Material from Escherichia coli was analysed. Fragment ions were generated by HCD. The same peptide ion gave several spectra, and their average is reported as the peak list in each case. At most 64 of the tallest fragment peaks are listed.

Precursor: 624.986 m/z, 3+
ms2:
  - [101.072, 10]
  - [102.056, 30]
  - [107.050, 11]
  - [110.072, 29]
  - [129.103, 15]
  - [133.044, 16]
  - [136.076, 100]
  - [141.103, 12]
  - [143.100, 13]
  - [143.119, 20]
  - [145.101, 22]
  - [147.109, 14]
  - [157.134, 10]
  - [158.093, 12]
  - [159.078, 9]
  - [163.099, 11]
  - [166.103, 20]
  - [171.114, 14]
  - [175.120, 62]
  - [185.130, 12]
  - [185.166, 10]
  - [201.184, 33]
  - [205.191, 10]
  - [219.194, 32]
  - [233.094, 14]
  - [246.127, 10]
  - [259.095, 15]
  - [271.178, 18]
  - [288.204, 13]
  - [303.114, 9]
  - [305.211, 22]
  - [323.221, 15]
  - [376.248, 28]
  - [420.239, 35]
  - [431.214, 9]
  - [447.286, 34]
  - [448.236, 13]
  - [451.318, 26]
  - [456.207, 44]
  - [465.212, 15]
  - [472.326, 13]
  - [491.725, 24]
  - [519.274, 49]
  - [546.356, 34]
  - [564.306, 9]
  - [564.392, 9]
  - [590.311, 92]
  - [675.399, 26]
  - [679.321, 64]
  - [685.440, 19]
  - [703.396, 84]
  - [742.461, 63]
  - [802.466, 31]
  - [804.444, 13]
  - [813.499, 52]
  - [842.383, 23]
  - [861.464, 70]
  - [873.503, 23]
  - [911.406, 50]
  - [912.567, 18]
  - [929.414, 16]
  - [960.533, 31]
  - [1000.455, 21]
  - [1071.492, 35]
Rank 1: [iTRAQ8plex]-N[Deamidated]GSDYSAAVLAAC[Carbamidomethyl]LR
Assignment confidence: 99%
PTMs: an iTRAQ 8-plex tag on the N-terminus, deamidation on N1 and carbamidomethylation on C13; Chemical formula: C72[13C]7H129N22[15N]O27S; Theoretical neutral mass: 1871.9354 Da; Explained intensity: 50%; Backbone bonds with an ion: 12 of 14; Protein match: Bifunctional aspartokinase/homoserine dehydrogenase 1 (thrA, P00561); Protein positions: 205-219; Protein's organism: Escherichia coli; Order not fixed by the main ion series: G2-D4
Annotated peaks:
133.044  imm C(cam)
136.076  imm Y
143.119  AV-CO internal
157.134  LA-CO internal
158.093  y1-NH3
159.078  SA internal
171.114  AV internal
175.120  y1
185.130  LA internal
271.178  y2-NH3
288.204  y2
303.114  AAC[Carbamidomethyl] internal
305.211  whole tag
420.239  b1
431.214  y3-NH3
448.236  y3
519.274  y4
590.311  y5
679.321  b4
703.396  y6
802.466  y7
842.383  b5
873.503  y8
911.406  b6-H2O
929.414  b6
1000.455  b7
1071.492  b8